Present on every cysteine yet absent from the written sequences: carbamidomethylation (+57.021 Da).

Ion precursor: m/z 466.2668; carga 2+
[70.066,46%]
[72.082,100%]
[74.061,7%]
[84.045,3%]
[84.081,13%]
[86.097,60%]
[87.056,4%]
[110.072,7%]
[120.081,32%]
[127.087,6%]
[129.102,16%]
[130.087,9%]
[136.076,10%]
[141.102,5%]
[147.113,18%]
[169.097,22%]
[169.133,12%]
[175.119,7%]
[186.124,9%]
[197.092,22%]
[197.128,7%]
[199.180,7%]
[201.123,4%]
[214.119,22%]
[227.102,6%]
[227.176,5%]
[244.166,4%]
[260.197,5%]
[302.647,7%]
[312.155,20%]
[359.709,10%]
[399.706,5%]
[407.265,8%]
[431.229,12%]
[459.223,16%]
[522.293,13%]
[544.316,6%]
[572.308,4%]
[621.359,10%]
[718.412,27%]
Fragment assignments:
Imm-P: 70.066
Imm-V: 72.082
Imm-K-17: 84.081
Imm-L/I: 86.097
Imm-N: 87.056
Imm-F: 120.081
y1-18: 129.102
y1-17: 130.087
y1: 147.113
int(PV-28): 169.133
a2: 186.124
b2-17: 197.092
int(PV): 197.128
b2: 214.119
y2: 260.197
int(PVD): 312.155
y6(2+): 359.709
y3: 407.265
int(PVDF): 459.223
y4: 522.293
int(PVDFL): 572.308
y5: 621.359
y6: 718.412
Assignment: VNPVDFLK
Certainty: 99%
Mods: none
Chemical formula: C44H70N10O12
Calculated monoisotopic mass: 930.5175 Da
Explained intensity: 80%
Backbone bonds with an ion: 6 of 7
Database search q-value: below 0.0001
Observed mass: 930.519 Da
Residues whose order the peaks leave open: V1-N2

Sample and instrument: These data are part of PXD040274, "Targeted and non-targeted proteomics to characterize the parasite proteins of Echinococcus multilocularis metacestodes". Origin (species): Echinococcus multilocularis. Cleavage enzyme: trypsin. These are HCD spectra.